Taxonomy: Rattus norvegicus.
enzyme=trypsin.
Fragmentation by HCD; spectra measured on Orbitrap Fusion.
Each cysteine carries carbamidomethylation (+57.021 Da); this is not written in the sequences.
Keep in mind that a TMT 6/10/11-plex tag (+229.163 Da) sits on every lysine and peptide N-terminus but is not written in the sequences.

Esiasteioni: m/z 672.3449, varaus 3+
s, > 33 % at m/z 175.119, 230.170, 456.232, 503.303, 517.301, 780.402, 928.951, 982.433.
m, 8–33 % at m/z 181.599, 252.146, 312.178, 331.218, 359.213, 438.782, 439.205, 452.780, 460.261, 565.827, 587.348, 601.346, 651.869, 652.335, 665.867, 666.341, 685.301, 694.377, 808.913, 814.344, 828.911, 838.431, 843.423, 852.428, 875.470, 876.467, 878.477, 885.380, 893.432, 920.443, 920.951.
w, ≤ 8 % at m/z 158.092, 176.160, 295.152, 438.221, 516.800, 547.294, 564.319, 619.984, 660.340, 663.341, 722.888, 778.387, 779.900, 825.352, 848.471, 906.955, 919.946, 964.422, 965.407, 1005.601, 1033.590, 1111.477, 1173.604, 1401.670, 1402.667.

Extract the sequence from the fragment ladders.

The precursor at m/z 672.3449, charge 3+, has a neutral mass of 2014.013 Da.

y-ion ladder, read starting at the C-terminus, from H2O plus a proton (19.018):
y1 175.119: +156.101 = R
y2 312.178: +137.059 = H
y4 456.232: +144.054 = perhaps G + S (order unknown)
y? 685.301: +229.069 = perhaps D + N (order unknown)
y? 814.344: +129.043 = E
y? 885.380: +71.036 = A
y? 982.433: +97.053 = P
y? 1111.477: +129.044 = E
Delta (MH+ - last y): 903.54 = a gap (residues unknown)

Starting from a proton (1.007), the b series reads from the N-terminus:
b1 359.213: +358.206 = E with the terminal +229.16
b2 460.261: +101.048 = T
b3 547.294: +87.033 = S
b5 1033.590: +486.296 = perhaps E + K(+229.16) (order unknown)

From b 547.294, y 1111.477 and the neutral mass: 357.26 = K(+229.16)

From these steps alone: ETSKEPAE[gap 229.069][gap 144.054]HR.

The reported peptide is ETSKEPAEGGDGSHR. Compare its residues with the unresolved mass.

229.069: GGD, 229.070 by calculation
144.054: GS, 144.053 by calculation
The whole peptide comes to 2014.012 Da, against 2014.013 measured.

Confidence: 0.99
Annotated peaks: {"158.092": "y1-17", "175.119": "y1", "230.170": "cleaved tag", "295.152": "y2-17", "312.178": "y2", "331.218": "a1", "359.213": "b1", "438.221": "y4-18", "439.205": "y4-17", "452.780": "b4^2", "456.232": "y4", "460.261": "b2", "517.301": "b5^2", "547.294": "b3", "565.827": "b6^2", "601.346": "b7^2", "665.867": "b8^2", "666.341": "precursor-18^3", "685.301": "y7", "694.377": "b9^2", "722.888": "b10^2", "778.387": "y13^2", "780.402": "b11^2", "808.913": "b12^2", "814.344": "y8", "828.911": "y14^2", "843.423": "b13-18^2", "852.428": "b13^2", "885.380": "y9", "920.951": "b14^2", "964.422": "y10-18", "965.407": "y10-17", "982.433": "y10", "1005.601": "a5", "1033.590": "b5", "1111.477": "y11"}